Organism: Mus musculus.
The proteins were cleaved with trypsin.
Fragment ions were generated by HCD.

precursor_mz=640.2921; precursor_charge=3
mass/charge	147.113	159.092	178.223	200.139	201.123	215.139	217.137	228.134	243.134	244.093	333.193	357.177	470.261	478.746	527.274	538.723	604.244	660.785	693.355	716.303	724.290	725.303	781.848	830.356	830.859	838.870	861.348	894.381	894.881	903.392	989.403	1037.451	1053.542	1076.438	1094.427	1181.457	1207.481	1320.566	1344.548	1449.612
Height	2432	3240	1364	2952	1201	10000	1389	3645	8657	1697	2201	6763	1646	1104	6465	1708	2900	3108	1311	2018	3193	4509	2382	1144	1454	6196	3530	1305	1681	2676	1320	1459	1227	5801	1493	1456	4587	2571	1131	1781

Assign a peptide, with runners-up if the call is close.
IENLELMSQHGC(mmts)NAWK
Certainty: 99%

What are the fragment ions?
- 215.14: a2
- 243.13: b2
- 357.18: b3
- 838.87: y14++
- 1076.44: y9
- 1207.48: y10
- 725.30: y12++
- 228.13: internal NL
- 861.35: y7
- 159.09: W immonium
- 724.29: y6
- 660.79: y11++
- 200.14: internal NL-CO
- 604.24: y10++
- 903.39: y15++
- 1320.57: y11
- 147.11: y1
- 781.85: y13++
- 333.19: y2
- 716.30: y12-H2O++
- 1449.61: y12
- 538.72: y9++
- 244.09: internal EN
- 894.88: y15-NH3++
- 470.26: b4
- 830.86: y14-NH3++ isotope
- 989.40: y8
- 894.38: y15-H2O++
- 830.36: y14-NH3++

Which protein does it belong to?
Pre-mRNA-splicing factor SPF27 (Bcas2, Q9D287), residues 121 to 136.

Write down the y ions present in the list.
y1, y2, y6, y7, y8, y9, y10, y11, y12, y13, y14 and y15.

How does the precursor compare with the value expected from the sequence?
The computed m/z is 640.2918; the error is therefore +0.5 ppm.